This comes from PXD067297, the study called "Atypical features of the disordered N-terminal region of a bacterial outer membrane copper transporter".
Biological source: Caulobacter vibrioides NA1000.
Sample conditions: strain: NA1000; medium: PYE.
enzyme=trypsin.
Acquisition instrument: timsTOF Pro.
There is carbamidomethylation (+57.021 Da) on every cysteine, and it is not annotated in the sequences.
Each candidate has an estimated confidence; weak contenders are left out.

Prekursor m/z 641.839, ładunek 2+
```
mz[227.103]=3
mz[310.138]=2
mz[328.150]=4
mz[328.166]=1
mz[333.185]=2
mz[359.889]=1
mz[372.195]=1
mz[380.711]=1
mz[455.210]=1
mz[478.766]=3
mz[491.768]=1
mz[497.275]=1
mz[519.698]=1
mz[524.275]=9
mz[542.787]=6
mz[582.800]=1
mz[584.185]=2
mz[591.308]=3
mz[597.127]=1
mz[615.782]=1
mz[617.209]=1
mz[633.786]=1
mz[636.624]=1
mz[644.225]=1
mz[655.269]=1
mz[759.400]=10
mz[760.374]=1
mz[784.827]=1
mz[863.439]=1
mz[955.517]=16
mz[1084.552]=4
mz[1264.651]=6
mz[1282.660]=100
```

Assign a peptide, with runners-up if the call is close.
1. TPEPVPELSTGR (0.99)

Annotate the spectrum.
ion	m/z
b3-H2O	310.138
b3	328.150
y3	333.185
b5	524.275
y10 2+	542.787
y11-NH3 2+	582.800
y11 2+	591.308
y7	759.400
b8	863.439
y9	955.517
y10	1084.552
prec	1282.660